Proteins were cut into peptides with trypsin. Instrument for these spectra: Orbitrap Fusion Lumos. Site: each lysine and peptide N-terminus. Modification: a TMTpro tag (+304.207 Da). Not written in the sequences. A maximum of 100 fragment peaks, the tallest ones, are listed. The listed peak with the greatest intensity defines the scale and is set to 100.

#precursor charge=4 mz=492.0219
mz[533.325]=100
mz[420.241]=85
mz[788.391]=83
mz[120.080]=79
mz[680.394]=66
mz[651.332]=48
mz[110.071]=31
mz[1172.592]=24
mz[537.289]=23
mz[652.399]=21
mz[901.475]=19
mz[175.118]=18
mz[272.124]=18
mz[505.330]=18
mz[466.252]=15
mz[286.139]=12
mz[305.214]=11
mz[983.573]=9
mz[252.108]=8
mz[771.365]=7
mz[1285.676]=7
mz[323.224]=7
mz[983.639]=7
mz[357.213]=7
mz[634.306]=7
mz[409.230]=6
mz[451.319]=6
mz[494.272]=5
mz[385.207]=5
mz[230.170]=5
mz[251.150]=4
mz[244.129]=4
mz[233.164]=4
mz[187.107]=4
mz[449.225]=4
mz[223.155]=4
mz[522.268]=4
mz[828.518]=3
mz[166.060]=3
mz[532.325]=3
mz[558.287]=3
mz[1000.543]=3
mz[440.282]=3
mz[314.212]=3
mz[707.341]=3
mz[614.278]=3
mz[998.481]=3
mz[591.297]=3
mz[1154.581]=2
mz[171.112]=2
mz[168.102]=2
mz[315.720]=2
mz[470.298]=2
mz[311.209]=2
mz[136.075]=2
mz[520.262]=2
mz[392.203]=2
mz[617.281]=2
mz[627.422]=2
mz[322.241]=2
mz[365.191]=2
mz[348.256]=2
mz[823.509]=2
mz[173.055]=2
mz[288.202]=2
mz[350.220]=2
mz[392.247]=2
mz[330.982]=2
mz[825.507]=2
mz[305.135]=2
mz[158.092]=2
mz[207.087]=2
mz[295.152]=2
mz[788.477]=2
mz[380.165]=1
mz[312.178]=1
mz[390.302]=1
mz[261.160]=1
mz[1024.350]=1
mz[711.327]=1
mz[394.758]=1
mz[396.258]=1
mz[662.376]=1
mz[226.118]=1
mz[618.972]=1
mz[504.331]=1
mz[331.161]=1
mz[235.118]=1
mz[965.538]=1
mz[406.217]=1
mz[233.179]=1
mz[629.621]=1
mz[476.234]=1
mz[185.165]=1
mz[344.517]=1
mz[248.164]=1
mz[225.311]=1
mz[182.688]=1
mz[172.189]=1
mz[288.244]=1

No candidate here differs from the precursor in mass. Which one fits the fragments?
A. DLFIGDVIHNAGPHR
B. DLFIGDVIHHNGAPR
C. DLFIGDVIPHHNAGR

Option A: DLFIGDVIHNAGPHR. The number of matched b and y ions is 15 for A, 12 for B and 11 for C.

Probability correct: 0.99
Peak labels:
mz,ion
175.12,y1+ +R
312.18,y2+ +H
409.23,y3+ +P
466.25,y4+ +G
537.29,y5+ +A
651.33,y6+ +N
788.39,y7+ +H
901.48,y8+ +I
1000.54,y9+ +V
558.29,y10++ +D
1172.59,y11+ +G
1285.68,y12+ +I
420.24,b1+ +D
533.33,b2+ +L
680.39,b3+ +F
158.09,y1-NH3+
295.15,y2-NH3+
392.20,y3-NH3+
449.23,y4-NH3+
520.26,y5-NH3+
634.31,y6-NH3+
771.37,y7-NH3+
1154.58,y11-H2O+
392.25,a1+
505.33,a2+
652.40,a3+
171.11,internal IG
173.06,internal GD
223.16,internal IH-CO
226.12,internal AGP
233.16,internal LF-CO
235.12,internal PH
251.15,internal IH
252.11,internal HN
261.16,internal LF
272.12,internal GDV
286.14,internal IGD
350.22,internal VIH
365.19,internal IHN
380.17,internal HNAG
385.21,internal IGDV
110.07,imm(H)
120.08,imm(F)
305.21,intact tag